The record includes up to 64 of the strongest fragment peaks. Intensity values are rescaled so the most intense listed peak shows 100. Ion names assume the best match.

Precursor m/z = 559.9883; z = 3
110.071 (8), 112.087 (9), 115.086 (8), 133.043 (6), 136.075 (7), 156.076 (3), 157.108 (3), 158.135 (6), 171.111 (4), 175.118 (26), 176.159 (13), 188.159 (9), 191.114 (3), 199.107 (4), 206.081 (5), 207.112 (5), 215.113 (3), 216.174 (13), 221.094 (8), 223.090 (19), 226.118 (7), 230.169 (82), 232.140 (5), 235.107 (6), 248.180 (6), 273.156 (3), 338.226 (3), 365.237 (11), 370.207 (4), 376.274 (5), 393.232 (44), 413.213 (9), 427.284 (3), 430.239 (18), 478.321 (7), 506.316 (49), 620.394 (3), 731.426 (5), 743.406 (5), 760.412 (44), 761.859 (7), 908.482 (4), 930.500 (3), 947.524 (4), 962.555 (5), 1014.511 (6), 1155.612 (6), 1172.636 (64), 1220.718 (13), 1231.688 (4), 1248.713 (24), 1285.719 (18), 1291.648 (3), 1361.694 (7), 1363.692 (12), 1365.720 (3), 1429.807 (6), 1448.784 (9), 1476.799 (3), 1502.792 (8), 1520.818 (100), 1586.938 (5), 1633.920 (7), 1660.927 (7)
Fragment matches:
m/z 175.118: y1 +R
m/z 232.140: y2 +G
m/z 430.239: y4 +PT
m/z 947.524: y6 +C[+57.0215]K[+229.1629]
m/z 1172.636: y8 +PQ
m/z 1285.719: y9 +L
m/z 393.232: b1 +[+229.1629]-Y
m/z 506.316: b2 +L
m/z 731.426: b4 +PQ
m/z 1248.713: b6 +C[+57.0215]K[+229.1629]
m/z 157.108: y1-H2O
m/z 215.113: y2-NH3
m/z 413.213: y4-NH3
m/z 207.112: y4-NH3^2
m/z 930.500: y6-NH3
m/z 1155.612: y8-NH3
m/z 1231.688: b6-NH3
m/z 365.237: a1
m/z 478.321: a2
m/z 1220.718: a6
m/z 743.406: PQC[+57.0215]K[+229.1629] internal
m/z 112.087: imm R-NH3
m/z 133.043: imm C(cam)
m/z 136.075: imm Y
m/z 230.169: tag ion
Interpretation: [+229.1629]-YLPQC[+57.0215]K[+229.1629]PTGR - very strong, 99%
Mods: a TMT 6/10/11-plex tag on the N-terminus, carbamidomethylation on C5 and a TMT 6/10/11-plex tag on K6; Formula: C69[13C]8H126N18[15N]2O19S; Calculated mass: 1676.9438 Da; Cleavages seen: 6 of 9; Measured neutral mass: 1676.943 Da

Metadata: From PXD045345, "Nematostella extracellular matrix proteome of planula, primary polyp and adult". The sample originates from Nematostella vectensis. The proteins were cleaved with trypsin. What were the spectra measured on? Q Exactive.